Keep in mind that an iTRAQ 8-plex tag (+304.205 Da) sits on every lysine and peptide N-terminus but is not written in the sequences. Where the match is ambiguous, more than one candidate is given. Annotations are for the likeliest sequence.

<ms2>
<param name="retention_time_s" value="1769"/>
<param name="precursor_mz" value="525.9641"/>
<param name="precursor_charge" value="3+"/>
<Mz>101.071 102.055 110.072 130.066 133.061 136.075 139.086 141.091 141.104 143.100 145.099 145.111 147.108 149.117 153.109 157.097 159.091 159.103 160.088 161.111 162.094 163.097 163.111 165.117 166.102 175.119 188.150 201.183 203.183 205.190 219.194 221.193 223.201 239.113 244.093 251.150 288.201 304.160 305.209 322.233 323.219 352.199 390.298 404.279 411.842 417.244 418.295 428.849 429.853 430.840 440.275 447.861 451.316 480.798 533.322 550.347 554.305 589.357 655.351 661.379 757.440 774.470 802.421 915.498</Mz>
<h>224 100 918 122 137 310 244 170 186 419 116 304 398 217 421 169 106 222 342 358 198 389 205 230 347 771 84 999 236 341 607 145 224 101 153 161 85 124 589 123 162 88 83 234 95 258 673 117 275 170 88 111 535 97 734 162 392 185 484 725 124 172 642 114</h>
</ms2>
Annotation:
175.119  y1 +R
304.160  y2 +E
417.244  y3 +L
554.305  y4 +H
655.351  y5 +T
802.421  y6 +F
915.498  y7 +I
418.295  b1 +I
533.322  b2 +D
661.379  b3 +Q
774.470  b4 +I
757.440  b4-NH3
390.298  a1
352.199  int(THL)
101.071  Q immonium
102.055  E immonium
110.072  H immonium
305.209  tag ion
Leading candidate: IDQIFTHLER - 0.99
Monoisotopic mass: 1574.8723 Da; Explained intensity: 39%; Cleavages seen: 9 of 9; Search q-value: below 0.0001; Measured neutral mass: 1574.870 Da

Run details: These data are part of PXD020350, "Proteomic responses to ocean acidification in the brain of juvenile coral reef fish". Species sampled: Acanthochromis polyacanthus. Recorded for this sample: material: whole brain; time: juvenile, 5 weeks old; extract: protein, tryptic peptides, SCX fractionated; mixed channels: control and elevated CO2 (short-term, long-term, inter-generational) for sensitive and tolerant parental phenotypes. Protein cleavage by trypsin. Analysis was carried out on Q Exactive HF.